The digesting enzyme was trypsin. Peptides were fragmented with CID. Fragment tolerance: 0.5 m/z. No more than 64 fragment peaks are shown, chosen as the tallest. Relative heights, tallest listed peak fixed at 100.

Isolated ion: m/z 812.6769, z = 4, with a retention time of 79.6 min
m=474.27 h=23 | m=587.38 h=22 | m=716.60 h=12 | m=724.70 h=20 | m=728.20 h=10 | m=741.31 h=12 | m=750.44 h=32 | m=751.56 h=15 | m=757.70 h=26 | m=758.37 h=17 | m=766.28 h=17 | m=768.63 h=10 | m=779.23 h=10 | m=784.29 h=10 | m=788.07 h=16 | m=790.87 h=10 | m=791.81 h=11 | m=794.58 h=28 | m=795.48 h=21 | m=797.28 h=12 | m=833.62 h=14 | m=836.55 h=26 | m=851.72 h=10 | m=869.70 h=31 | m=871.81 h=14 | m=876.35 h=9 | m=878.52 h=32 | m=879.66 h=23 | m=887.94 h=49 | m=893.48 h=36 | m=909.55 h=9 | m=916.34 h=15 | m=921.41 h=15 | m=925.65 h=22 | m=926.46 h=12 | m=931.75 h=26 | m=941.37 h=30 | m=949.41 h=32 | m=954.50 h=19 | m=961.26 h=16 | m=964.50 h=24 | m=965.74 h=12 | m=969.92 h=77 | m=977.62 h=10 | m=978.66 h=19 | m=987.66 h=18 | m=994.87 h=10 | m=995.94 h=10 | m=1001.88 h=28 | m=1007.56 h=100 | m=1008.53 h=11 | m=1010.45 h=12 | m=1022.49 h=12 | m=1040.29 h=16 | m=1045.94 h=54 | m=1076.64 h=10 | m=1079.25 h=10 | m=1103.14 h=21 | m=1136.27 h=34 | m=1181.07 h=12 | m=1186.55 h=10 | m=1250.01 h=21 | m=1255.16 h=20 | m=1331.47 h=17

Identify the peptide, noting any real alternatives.
1) IDLNDAVFGVDVNEHLVHLAVVQYLANNR (confidence 0.99)

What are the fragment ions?
474.27 y4; 587.38 y5; 741.31 b7; 750.44 y6; 869.70 y23^3+; 876.35 b16^2+; 878.52 y7; 879.66 y7 isotope; 887.94 b24^3+; 893.48 y24^3+; 931.75 y25^3+; 949.41 b26^3+; 969.92 y26^3+; 977.62 y8; 994.87 b18^2+; 995.94 y17^2+; 1007.56 y27^3+; 1045.94 y28^3+; 1076.64 y9; 1136.27 b21^2+; 1181.07 y21^2+; 1250.01 b23^2+; 1331.47 b24^2+

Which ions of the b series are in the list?
b7, b16, b18, b21, b23, b24 and b26.

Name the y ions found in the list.
y4, y5, y6, y7, y8, y9, y17, y21, y23, y24, y25, y26, y27 and y28.